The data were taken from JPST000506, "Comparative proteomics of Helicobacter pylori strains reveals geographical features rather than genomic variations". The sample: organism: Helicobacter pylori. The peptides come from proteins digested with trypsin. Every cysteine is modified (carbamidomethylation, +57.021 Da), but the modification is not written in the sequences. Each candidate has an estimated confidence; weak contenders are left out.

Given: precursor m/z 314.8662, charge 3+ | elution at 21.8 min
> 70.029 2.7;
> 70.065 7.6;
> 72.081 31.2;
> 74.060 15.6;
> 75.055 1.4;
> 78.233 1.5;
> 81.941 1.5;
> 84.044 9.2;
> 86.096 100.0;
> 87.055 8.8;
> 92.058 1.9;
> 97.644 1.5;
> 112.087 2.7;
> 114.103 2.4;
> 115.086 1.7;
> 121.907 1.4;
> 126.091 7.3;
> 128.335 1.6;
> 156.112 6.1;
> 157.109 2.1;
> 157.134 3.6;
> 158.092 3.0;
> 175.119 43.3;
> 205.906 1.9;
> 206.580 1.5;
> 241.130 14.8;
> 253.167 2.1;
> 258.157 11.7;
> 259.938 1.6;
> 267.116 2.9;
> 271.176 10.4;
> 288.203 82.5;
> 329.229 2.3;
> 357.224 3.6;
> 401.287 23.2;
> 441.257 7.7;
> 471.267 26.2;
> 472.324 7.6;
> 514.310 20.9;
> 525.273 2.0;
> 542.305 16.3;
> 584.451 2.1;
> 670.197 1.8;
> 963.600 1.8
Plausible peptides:
- TRVNALIR: 99%
Formula: C40H75N15O11 | Error: -0.3 ppm | Bond coverage: 6 of 7
Peak identities: y(1) +R = 175.119, y(2) +I = 288.203, y(3) +L = 401.287, y(4) +A = 472.324, b(2) +TR = 258.157, b(3) +V = 357.224, b(4) +N = 471.267, b(5) +A = 542.305, y(1)-H2O = 157.109, y(1)-NH3 = 158.092, y(2)-NH3 = 271.176, b(2)-NH3 = 241.130, b(5)-NH3 = 525.273, a(1) = 74.060, a(3) = 329.229, a(5) = 514.310, RVNA internal = 441.257, Imm-V = 72.081, Imm-L/I = 86.096, Imm-N = 87.055, Imm-R-NH3 = 112.087